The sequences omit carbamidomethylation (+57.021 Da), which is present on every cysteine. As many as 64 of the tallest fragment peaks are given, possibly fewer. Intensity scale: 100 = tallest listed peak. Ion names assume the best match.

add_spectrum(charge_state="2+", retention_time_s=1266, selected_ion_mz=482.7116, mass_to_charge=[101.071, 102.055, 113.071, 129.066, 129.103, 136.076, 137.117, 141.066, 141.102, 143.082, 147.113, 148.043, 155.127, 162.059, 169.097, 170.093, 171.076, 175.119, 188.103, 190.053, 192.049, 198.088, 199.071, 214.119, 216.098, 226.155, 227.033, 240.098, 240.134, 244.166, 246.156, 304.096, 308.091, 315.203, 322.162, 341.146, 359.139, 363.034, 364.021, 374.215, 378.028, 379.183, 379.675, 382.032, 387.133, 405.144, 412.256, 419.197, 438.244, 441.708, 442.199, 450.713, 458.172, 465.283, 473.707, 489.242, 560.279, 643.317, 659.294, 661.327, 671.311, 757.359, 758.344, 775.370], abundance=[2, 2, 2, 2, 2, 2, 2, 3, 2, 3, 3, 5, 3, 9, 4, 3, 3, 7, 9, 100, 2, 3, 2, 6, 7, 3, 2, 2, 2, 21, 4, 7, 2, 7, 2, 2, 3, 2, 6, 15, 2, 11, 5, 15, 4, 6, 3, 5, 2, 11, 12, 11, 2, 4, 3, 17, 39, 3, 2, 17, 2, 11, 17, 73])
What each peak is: 175.12 [y1 +R], 246.16 [y2 +A], 374.22 [y3 +Q], 489.24 [y4 +D], 560.28 [y5 +A], 661.33 [y6 +T], 775.37 [y7 +N], 190.05 [b1 +[Acetyl]-M[Oxidation]], 304.10 [b2 +N], 405.14 [b3 +T], 643.32 [y6-H2O], 322.16 [y6-H2O(2+)], 757.36 [y7-H2O], 758.34 [y7-NH3], 379.18 [y7-H2O(2+)], 379.68 [y7-NH3(2+)], 240.10 [b2-CH4SO], 341.15 [b3-CH4SO], 387.13 [b3-H2O], 458.17 [b4-H2O], 162.06 [a1], 450.71 [precursor-CH4SO(2+)], 473.71 [precursor-H2O(2+)], 188.10 [internal NT-CO], 198.09 [internal NT-H2O], 216.10 [internal NT], 101.07 [imm. Q]
Proposed sequence: [Acetyl]-M[Oxidation]NTADQAR, near certain, 99%
Mods: acetylation on the N-terminus and oxidation on M1 | Chemical formula: C36H61N13O16S | Theoretical neutral mass: 963.4080 Da | Error: +0.7 ppm | Explained intensity: 71% | Bond coverage: 7 of 7 | Taxon: Homo sapiens | Neutral mass: 963.409 Da

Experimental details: The sample material stems from Homo sapiens. Sample details: material: cells; strain: 143B.TK- and its rho0 derivative (mixed); method: SILAC labelling, Q Exactive; silac mix: rho0 cells versus parental 143B.TK- cells. Cleaved with trypsin. Tandem mass spectra were obtained by HCD.